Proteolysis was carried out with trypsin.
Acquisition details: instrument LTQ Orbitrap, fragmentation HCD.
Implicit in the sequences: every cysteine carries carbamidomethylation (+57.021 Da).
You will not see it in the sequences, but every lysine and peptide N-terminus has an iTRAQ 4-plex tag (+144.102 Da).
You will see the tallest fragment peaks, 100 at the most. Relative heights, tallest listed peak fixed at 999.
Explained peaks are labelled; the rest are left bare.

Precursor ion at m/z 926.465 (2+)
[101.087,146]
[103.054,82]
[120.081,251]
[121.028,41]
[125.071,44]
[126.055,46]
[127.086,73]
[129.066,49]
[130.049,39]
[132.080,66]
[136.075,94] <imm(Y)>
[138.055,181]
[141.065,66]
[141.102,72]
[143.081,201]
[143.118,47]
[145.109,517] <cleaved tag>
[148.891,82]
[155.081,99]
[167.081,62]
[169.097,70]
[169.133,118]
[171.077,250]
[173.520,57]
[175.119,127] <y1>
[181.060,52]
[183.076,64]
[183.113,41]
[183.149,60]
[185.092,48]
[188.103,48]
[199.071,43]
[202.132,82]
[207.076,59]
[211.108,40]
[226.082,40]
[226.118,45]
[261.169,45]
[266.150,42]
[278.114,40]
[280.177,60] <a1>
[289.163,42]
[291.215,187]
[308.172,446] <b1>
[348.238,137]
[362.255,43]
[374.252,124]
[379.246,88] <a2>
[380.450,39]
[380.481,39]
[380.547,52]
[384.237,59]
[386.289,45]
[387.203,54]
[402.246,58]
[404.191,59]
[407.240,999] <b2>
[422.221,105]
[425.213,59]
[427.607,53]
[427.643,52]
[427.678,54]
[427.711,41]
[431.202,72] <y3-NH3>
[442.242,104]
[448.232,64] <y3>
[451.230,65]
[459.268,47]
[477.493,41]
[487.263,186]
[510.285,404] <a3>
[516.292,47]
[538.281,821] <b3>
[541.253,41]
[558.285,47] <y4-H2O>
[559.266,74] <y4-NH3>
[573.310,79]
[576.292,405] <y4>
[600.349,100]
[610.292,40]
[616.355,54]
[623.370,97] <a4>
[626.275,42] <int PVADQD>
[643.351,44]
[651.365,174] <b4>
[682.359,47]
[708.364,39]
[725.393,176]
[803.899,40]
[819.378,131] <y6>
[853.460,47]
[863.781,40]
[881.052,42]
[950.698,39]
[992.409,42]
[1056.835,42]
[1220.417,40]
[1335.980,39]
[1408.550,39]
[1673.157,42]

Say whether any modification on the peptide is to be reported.
Modifications to report: none.

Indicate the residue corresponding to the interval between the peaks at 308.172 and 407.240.
The observed gap, 99.068, agrees with the residue mass of valine (V), 99.068.

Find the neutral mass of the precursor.
1850.915 Da; that is (m/z − 1.00728) times 2.

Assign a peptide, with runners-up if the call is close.
- YVMLPVADQDQCIR [high, 99%]

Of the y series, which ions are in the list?
y1, y3, y4 and y6.

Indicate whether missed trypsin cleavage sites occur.
No, none.

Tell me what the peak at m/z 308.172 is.
What appears at m/z 308.172 is b1, namely the first residue (Y), charge 1+.